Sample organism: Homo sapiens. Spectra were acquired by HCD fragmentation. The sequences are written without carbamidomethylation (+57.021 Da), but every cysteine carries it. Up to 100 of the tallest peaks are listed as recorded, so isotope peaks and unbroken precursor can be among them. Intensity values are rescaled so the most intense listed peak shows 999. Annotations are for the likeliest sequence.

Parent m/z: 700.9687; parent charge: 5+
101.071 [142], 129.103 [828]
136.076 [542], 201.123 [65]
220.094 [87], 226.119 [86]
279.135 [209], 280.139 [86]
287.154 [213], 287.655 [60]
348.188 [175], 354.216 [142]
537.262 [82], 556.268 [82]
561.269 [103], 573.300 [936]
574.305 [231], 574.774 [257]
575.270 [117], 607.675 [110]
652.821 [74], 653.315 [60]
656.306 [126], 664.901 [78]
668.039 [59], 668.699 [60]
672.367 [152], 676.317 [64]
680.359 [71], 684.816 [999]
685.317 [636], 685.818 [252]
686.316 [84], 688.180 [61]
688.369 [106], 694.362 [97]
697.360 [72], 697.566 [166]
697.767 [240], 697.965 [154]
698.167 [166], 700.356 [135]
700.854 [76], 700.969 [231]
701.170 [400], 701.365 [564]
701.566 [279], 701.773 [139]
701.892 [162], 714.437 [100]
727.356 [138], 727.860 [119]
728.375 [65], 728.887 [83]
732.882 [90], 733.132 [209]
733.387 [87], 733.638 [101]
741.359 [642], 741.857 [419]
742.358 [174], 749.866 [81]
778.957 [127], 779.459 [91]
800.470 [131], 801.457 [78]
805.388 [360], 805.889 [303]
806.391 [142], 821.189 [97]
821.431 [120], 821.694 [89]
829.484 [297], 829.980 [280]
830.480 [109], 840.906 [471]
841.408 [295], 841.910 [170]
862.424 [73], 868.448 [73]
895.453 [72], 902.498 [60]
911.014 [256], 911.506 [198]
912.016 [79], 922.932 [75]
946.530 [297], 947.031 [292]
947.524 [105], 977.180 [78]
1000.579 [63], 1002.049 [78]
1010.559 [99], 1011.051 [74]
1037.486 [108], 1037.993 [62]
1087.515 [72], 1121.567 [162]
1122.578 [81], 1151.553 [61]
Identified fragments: {"220.094": "y2", "348.188": "y3", "573.300": "y5", "287.154": "y5 2+", "672.367": "y6", "800.470": "y7", "1000.579": "y9", "664.901": "y12 2+", "714.437": "y13 2+", "778.957": "y14 2+", "829.484": "y15 2+", "911.014": "y16 2+", "607.675": "y16 3+", "946.530": "y17 2+", "1010.559": "y18 2+", "574.774": "b11 2+", "656.306": "b12 2+", "684.816": "b13 2+", "741.359": "b14 2+", "805.388": "b15 2+", "537.262": "b15 3+", "840.906": "b16 2+", "1037.486": "b19 2+", "556.268": "y5-NH3", "902.498": "y16-NH3 2+", "1002.049": "y18-NH3 2+", "697.360": "precursor-H2O 5+", "697.566": "precursor-NH3 5+", "700.969": "precursor 5+", "201.123": "int. TV", "226.119": "int. PQ", "354.216": "int. PQK", "101.071": "Imm-Q", "136.076": "Imm-Y", "287.655": "y5 2+ 13C", "574.305": "y5 13C", "685.317": "b13 2+ 13C", "685.818": "b13 2+ 13C2", "686.316": "b13 2+ 13C3", "697.767": "precursor-NH3 5+ 13C", "697.965": "precursor-NH3 5+ 13C2", "698.167": "precursor-NH3 5+ 13C3", "701.170": "precursor 5+ 13C", "701.365": "precursor 5+ 13C2", "701.566": "precursor 5+ 13C3", "741.857": "b14 2+ 13C", "742.358": "b14 2+ 13C2", "779.459": "y14 2+ 13C", "805.889": "b15 2+ 13C", "806.391": "b15 2+ 13C2", "829.980": "y15 2+ 13C", "830.480": "y15 2+ 13C2", "841.408": "b16 2+ 13C", "841.910": "b16 2+ 13C2", "947.031": "y17 2+ 13C", "1037.993": "b19 2+ 13C"}
Possible identities: {"KM(+15.99)SGSGRELGEYGLQAYTEVKTVTVKVPQKNS": 0.99}
Error: +2.6 ppm
Share of listed intensity explained: 72%
Protein's organism: Homo sapiens
Neutral mass: 3499.807 Da
Residues the ladder does not order: K1-E11, K21-V23, T24-V25, P28-Q29, N31-S32